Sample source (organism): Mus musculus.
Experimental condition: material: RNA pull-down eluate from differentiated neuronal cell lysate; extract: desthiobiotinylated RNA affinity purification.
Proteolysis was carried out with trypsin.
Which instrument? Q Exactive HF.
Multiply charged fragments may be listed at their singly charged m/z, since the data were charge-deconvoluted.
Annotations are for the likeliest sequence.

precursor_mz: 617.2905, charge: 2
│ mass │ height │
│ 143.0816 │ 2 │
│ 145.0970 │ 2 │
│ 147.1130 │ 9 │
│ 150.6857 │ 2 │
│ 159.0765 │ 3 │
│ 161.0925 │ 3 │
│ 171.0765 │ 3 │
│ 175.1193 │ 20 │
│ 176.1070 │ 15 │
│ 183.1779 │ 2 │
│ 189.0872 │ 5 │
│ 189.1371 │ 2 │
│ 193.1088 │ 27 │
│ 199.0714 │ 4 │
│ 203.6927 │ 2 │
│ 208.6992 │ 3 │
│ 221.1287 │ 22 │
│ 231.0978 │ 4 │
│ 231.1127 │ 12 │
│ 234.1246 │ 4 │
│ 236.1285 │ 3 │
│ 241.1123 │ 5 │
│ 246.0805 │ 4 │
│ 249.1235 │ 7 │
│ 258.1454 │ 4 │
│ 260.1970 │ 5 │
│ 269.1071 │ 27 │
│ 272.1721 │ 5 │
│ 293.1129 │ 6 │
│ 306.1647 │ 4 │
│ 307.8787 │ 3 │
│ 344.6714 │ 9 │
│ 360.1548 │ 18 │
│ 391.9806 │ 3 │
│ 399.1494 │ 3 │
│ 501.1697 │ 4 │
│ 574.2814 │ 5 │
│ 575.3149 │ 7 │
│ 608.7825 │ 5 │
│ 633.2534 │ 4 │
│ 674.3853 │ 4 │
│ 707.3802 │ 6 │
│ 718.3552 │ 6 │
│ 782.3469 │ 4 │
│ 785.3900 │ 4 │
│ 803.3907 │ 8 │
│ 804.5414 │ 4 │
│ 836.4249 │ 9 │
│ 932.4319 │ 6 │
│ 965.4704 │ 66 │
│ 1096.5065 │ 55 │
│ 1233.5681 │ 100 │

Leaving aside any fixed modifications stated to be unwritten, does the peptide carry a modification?
No, nothing to report.

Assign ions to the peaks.
175.1193 [y1 +R], 707.3802 [y6], 836.4249 [y7 +E], 965.4704 [y8 +E], 1096.5065 [y9 +M], 269.1071 [b2 +HM], 241.1123 [a2], 608.7825 [precursor-NH3++], 1233.5681 [precursor]

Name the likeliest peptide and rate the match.
HMEELAQGYR
Assignment confidence: high, 99%

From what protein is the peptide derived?
DNA-directed RNA polymerase III subunit RPC2 (Polr3b, P59470), residues 610 to 619.

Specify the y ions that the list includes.
y1, y6, y7, y8 and y9.

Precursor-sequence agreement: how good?
+4.6 ppm, based on a calculated m/z of 617.2877.